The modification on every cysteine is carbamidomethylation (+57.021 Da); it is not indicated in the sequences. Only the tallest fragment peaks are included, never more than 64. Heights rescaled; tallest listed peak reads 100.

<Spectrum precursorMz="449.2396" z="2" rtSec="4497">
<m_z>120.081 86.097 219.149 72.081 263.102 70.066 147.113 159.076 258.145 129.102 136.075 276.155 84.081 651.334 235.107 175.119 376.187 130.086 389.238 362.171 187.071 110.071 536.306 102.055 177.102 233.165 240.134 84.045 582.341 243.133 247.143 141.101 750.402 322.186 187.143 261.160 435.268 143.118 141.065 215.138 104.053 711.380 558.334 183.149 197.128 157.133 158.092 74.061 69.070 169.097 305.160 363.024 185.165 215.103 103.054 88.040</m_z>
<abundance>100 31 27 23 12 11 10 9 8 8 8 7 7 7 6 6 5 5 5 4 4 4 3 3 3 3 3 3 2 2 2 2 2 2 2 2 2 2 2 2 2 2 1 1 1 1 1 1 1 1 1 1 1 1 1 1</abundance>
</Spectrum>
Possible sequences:
1. FVDFLEK, 99%
Modified residues: none
Elemental formula: C44H64N8O12
Mass error: +0.3 ppm
Explained intensity: 79%
Backbone bonds with an ion: 6 of 6
Precursor neutral mass: 896.465 Da
Order not fixed by the main ion series: none
Fragment matches: 72.081 [immonium V] | 84.045 [immonium E-H2O] | 84.081 [immonium K-NH3] | 86.097 [immonium L/I] | 88.040 [immonium D] | 102.055 [immonium E] | 120.081 [immonium F] | 129.102 [y1-H2O] | 130.086 [y1-NH3] | 147.113 [y1] | 215.103 [int VD] | 215.138 [int LE-CO] | 219.149 [a2] | 233.165 [int FL-CO] | 235.107 [int DF-CO] | 243.133 [int LE] | 247.143 [b2] | 258.145 [y2-H2O] | 261.160 [int FL] | 263.102 [int DF] | 276.155 [y2] | 362.171 [b3] | 376.187 [int DFL] | 389.238 [y3] | 536.306 [y4] | 651.334 [y5] | 750.402 [y6]

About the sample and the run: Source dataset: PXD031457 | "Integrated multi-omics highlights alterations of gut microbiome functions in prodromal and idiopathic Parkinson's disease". Experimental condition: organism: human gut metagenome; material: feces. Peptides were generated by digestion with trypsin. Acquisition was done on Q Exactive HF.